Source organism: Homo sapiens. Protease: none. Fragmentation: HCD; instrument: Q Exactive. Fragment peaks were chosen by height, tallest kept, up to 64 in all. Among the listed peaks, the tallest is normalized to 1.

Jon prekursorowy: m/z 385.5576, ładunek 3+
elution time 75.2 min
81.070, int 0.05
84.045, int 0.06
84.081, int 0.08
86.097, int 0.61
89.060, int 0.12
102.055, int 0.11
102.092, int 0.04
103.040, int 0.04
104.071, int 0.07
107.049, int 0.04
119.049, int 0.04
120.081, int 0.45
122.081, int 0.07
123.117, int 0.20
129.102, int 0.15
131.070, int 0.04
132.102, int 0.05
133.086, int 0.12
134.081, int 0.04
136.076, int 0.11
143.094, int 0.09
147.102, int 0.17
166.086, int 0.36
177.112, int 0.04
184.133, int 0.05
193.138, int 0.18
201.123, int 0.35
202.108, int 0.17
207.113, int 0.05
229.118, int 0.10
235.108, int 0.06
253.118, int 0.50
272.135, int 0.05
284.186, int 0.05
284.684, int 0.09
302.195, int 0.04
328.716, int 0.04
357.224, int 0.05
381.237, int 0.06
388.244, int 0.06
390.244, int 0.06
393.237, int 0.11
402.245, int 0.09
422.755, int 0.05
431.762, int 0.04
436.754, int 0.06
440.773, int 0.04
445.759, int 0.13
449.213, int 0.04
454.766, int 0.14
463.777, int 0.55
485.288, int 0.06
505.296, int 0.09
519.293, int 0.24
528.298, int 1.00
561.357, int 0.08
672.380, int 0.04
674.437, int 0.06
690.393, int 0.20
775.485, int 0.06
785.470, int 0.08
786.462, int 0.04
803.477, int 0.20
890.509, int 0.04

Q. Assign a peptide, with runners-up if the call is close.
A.
1) VEYRIKISF 99%

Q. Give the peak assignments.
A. 84.05: imm(E-H2O), 84.08: imm(K-NH3), 86.10: imm(L/I), 102.06: imm(E), 120.08: imm(F), 136.08: imm(Y), 166.09: y1, 201.12: a2, 229.12: b2, 235.11: y2-H2O, 253.12: y2, 449.21: internal EYR, 463.78: y7^2, 519.29: y8-H2O^2, 528.30: y8^2

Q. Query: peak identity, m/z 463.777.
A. Ion: y7^2. m/z: 463.777. Corresponds to the last 7 residues (YRIKISF), charge 2+.